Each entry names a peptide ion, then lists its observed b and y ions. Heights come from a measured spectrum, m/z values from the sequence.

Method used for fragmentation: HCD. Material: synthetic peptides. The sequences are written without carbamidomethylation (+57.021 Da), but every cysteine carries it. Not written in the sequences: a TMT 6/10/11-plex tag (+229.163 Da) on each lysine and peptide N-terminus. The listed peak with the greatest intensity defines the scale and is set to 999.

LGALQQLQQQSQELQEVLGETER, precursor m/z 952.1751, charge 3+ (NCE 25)
[
- 175.119	90 "y1"
- 304.162	80 "y2"
- 343.254	80 "b1"
- 405.209	440 "y3"
- 471.313	110 "b3"
- 534.252	140 "y4"
- 584.397	240 "b4"
- 591.273	999 "y5"
- 704.357	679 "y6"
- 712.456	290 "b5"
- 715.860	30 "y12++"
- 803.426	360 "y7"
- 840.514	500 "b6"
- 887.434	50 "y15++"
- 932.468	430 "y8"
- 953.598	609 "b7"
- 1060.527	480 "y9"
- 1081.657	599 "b8"
- 1136.064	30 "y19++"
- 1173.611	350 "y10"
- 1209.715	340 "b9"
- 1302.654	240 "y11"
- 1337.774	320 "b10"
- 1424.806	120 "b11"
- 1430.712	150 "y12"
- 1517.744	250 "y13"
- 1552.865	80 "b12"
- 1645.803	80 "y14"
- 1681.907	60 "b13"
- 1773.861	50 "y15"
- 1794.991	70 "b14"
]

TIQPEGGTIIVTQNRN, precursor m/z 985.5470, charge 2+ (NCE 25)
[
- 331.218	285 "b1"
- 444.302	428 "b2"
- 572.361	999 "b3"
- 798.456	143 "b5"
- 1398.734	143 "y13"
]

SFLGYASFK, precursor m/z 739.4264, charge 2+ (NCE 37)
[
- 317.202	849 "b1"
- 376.276	689 "y1"
- 464.271	999 "b2"
- 523.344	440 "y2"
- 577.355	639 "b3"
- 610.376	719 "y3"
- 634.376	689 "b4"
- 681.413	599 "y4"
- 797.440	669 "b5"
- 844.477	280 "y5"
- 868.477	490 "b6"
- 901.498	929 "y6"
- 955.509	360 "b7"
- 1014.582	390 "y7"
- 1102.577	110 "b8"
- 1161.651	270 "y8"
]

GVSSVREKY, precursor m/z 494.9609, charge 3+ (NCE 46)
[
- 182.081	120 "y1"
- 287.192	390 "b1"
- 386.260	589 "b2"
- 408.250	130 "b6++"
- 473.292	709 "b3"
- 539.339	330 "y2"
- 549.311	50 "y7++"
- 560.324	999 "b4"
- 659.393	220 "b5"
- 668.382	350 "y3"
- 944.536	140 "b7"
- 1010.583	70 "y6"
- 1097.615	110 "y7"
]

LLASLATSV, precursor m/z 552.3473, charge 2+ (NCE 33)
[
- 118.086	120 "y1"
- 205.118	749 "y2"
- 306.166	130 "y3"
- 343.254	70 "b1"
- 377.203	10 "y4"
- 456.338	120 "b2"
- 527.375	220 "b3"
- 614.407	959 "b4"
- 727.492	999 "b5"
- 798.529	999 "b6"
- 899.576	300 "b7"
- 986.608	20 "b8"
]

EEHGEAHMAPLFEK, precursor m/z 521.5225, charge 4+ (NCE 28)
[
- 313.161	10 "b3++"
- 326.697	70 "y3++"
- 340.496	50 "b7+++"
- 376.276	350 "y1"
- 384.176	110 "b8+++"
- 406.193	20 "b5++"
- 407.855	380 "b9+++"
- 431.765	230 "y5++"
- 440.206	130 "b10+++"
- 441.711	30 "b6++"
- 467.284	10 "y6++"
- 477.901	50 "b11+++"
- 488.255	20 "b2"
- 505.318	490 "y2"
- 510.241	579 "b7++"
- 575.761	330 "b8++"
- 611.280	999 "b9++"
- 652.387	480 "y3"
- 659.806	70 "b10++"
- 716.348	310 "b11++"
- 765.471	80 "y4"
- 789.882	30 "b12++"
- 811.378	20 "b5"
- 862.524	70 "y5"
- 882.415	50 "b6"
]

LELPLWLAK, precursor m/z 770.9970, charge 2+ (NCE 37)
[
- 343.254	250 "b1"
- 376.276	330 "y1"
- 447.313	360 "y2"
- 472.297	999 "b2"
- 478.810	20 "y6++"
- 560.397	280 "y3"
- 585.381	639 "b3"
- 682.434	90 "b4"
- 746.476	260 "y4"
- 795.518	260 "b5"
- 859.560	70 "y5"
- 956.613	799 "y6"
- 981.597	180 "b6"
- 1069.697	140 "y7"
- 1094.681	130 "b7"
- 1165.718	70 "b8"
- 1198.740	120 "y8"
]